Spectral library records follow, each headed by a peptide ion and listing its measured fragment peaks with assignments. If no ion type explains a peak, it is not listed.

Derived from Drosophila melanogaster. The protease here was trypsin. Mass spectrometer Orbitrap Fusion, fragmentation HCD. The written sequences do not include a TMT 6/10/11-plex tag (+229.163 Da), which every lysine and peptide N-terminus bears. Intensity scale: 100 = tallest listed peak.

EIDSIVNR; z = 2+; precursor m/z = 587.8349
158.092 11 y1-NH3
173.128 4 SI-CO internal
175.119 59 y1
201.123 4 SI internal
214.119 5 VN internal
230.170 57 intact tag
272.135 31 y2-NH3
289.162 9 y2
298.140 5 IDS-H2O internal
316.150 6 IDS internal
331.218 21 a1
359.213 43 b1
371.204 11 y3-NH3
388.230 7 y3
444.302 7 a2
472.297 15 b2
501.314 5 y4
570.337 4 y5-H2O
571.320 7 y5-NH3
578.830 9 parent-H2O^2+
579.322 14 parent-NH3^2+
646.361 6 a4
656.346 16 b4-H2O
674.356 100 b4
686.346 4 y6-NH3
703.373 17 y6
759.445 27 a5
769.430 14 b5-H2O
787.440 68 b5
816.458 29 y7
886.509 24 b6
1000.556 5 b7
P(correct): 99%

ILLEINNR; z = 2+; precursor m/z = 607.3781
158.092 9 y1-NH3
175.119 33 y1
199.180 4 LL-CO internal
227.175 7 LL internal
228.134 4 IN internal
229.093 3 NN internal
230.170 100 intact tag
243.134 5 LE internal
272.135 16 y2-NH3
289.162 7 y2
315.259 39 a1
343.254 52 b1
356.218 9 LLE internal
386.178 15 y3-NH3
403.204 7 y3
428.343 4 a2
456.338 49 b2
469.302 3 LLEI internal
499.262 6 y4-NH3
516.288 37 y4
541.427 5 a3
569.422 41 b3
598.372 4 parent-H2O^2+
598.863 13 parent-NH3^2+
645.331 15 y5
670.470 11 a4
698.465 90 b4
741.388 3 y6-NH3
758.415 26 y6
783.554 4 a5
811.549 19 b5
854.472 4 y7-NH3
871.499 63 y7
897.597 3 a6
925.592 11 b6
P(correct): 99%

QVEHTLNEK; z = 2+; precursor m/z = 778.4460
230.170 100 intact tag
239.114 4 HT internal
267.109 4 EH internal
330.234 33 a1
358.229 94 b1
366.177 3 VEH internal
376.276 43 y1
429.302 17 a2
457.297 46 b2
476.774 4 y6-H2O^2+
485.780 3 y6^2+
487.308 4 y2-H2O
505.319 22 y2
558.345 17 a3
586.340 76 b3
602.335 5 y3-NH3
619.362 44 y3
695.404 18 a4
723.400 41 b4
732.446 41 y4
769.442 19 parent-H2O^2+
769.938 28 parent-NH3^2+
796.452 8 a5
806.437 8 b5-H2O
815.483 5 y5-H2O
824.447 26 b5
833.494 50 y5
909.538 3 a6
919.521 6 b6-H2O
937.532 12 b6
952.543 5 y6-H2O
970.553 39 y6
1051.575 13 b7
1081.586 6 y7-H2O
1099.596 21 y7
1152.624 3 a8
1180.614 11 b8
1198.670 16 y8
P(correct): 99%

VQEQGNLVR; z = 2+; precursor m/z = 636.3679
158.092 9 y1-NH3
175.119 64 y1
230.170 100 intact tag
240.098 5 QE-H2O internal
257.161 10 y2-NH3
258.108 5 QE internal
274.187 7 y2
285.155 4 GNL internal
300.130 4 QGN internal
301.243 30 a1
329.238 34 b1
370.244 4 y3-NH3
387.271 5 y3
429.302 4 a2
457.297 30 b2
484.288 9 y4-NH3
558.341 13 y5
586.339 30 b3
627.362 5 parent-H2O^2+
627.853 9 parent-NH3^2+
669.367 5 y6-NH3
686.395 30 y6
714.398 19 b4
771.419 22 b5
815.436 15 y7
857.468 14 a6
868.435 5 b6-NH3
885.462 74 b6
925.486 5 y8-H2O
926.469 9 y8-NH3
943.495 45 y8
970.551 11 a7
998.546 27 b7
P(correct): 99%